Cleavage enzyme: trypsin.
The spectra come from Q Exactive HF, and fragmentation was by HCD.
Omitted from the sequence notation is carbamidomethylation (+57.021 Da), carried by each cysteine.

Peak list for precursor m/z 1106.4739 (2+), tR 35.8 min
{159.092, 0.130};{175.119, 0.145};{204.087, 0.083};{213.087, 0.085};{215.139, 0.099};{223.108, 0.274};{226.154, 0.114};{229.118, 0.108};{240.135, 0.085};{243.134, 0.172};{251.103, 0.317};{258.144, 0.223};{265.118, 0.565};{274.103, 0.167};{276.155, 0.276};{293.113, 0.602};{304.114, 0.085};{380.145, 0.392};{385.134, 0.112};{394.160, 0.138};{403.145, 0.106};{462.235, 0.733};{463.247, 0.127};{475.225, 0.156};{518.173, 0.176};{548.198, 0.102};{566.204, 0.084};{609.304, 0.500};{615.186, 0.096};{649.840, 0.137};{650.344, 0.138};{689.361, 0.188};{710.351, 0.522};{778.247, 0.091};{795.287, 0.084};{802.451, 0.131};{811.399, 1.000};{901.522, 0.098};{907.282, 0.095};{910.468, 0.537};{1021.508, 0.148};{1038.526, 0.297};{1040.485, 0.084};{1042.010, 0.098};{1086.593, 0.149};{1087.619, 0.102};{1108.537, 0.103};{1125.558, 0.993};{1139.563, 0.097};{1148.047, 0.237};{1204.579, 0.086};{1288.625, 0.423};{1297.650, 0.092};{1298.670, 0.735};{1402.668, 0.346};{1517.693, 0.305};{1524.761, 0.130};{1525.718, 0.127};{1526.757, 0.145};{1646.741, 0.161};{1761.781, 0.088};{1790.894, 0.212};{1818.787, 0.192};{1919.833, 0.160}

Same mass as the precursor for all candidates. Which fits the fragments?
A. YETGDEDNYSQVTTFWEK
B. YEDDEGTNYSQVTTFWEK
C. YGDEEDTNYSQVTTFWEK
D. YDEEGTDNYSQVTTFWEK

Chosen: A (YETGDEDNYSQVTTFWEK).

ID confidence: almost certain
Fragment ions: 159.09 -> immonium W; 223.11 -> internal YS-CO; 251.10 -> internal YS; 258.14 -> y(2)-H2O; 265.12 -> a(2); 274.10 -> internal TGD; 276.16 -> y(2); 293.11 -> b(2); 394.16 -> b(3); 403.15 -> internal ETGD; 462.24 -> y(3); 548.20 -> b(5)-H2O; 566.20 -> b(5); 609.30 -> y(4); 710.35 -> y(5); 811.40 -> y(6); 910.47 -> y(7); 1021.51 -> y(8)-NH3; 1038.53 -> y(8); 1108.54 -> y(9)-NH3; 1125.56 -> y(9); 1288.63 -> y(10); 1402.67 -> y(11); 1517.69 -> y(12); 1646.74 -> y(13); 1818.79 -> y(15); 1919.83 -> y(16)